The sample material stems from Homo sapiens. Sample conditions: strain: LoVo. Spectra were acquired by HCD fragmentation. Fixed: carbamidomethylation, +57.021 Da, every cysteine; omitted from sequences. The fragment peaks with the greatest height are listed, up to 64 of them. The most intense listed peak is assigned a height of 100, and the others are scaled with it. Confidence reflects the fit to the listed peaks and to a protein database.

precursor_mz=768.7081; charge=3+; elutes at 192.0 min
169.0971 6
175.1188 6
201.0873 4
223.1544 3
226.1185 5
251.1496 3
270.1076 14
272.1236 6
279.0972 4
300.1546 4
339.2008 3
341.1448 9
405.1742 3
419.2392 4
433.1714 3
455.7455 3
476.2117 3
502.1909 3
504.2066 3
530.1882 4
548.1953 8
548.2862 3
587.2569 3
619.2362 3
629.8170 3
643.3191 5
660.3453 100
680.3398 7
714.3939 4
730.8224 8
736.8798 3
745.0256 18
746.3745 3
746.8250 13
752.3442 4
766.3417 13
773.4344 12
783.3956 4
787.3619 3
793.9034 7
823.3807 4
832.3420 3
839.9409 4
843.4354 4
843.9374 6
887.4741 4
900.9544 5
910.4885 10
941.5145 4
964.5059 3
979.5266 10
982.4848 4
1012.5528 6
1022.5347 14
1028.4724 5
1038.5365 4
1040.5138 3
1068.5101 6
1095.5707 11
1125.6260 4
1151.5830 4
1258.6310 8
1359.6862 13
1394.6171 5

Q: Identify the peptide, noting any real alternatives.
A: APGDYDVNITYGGAHIPGSPFR
Chance of being right: 99%
Close rivals: n/a

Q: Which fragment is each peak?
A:
mz,ion
175.1188,y1
419.2392,y3
660.3453,y6
773.4344,y7
910.4885,y8
455.7455,y8++
1038.5365,y10
1095.5707,y11
548.2862,y11++
1258.6310,y12
629.8170,y12++
1359.6862,y13
680.3398,y13++
736.8798,y14++
793.9034,y15++
843.4354,y16++
900.9544,y17++
982.4848,y18++
1068.5101,y20++
745.0256,y21+++
169.0971,b2
226.1185,b3
341.1448,b4
504.2066,b5
619.2362,b6
832.3420,b8
1394.6171,b14
766.3417,b15++
643.3191,y6-NH3
964.5059,y9-NH3
1028.4724,b10-H2O
476.2117,a5
223.1544,HI-CO internal
251.1496,HI internal
270.1076,PGD internal
279.0972,DY internal
433.1714,PGDY internal
548.1953,PGDYD internal
843.9374,y16++ iso1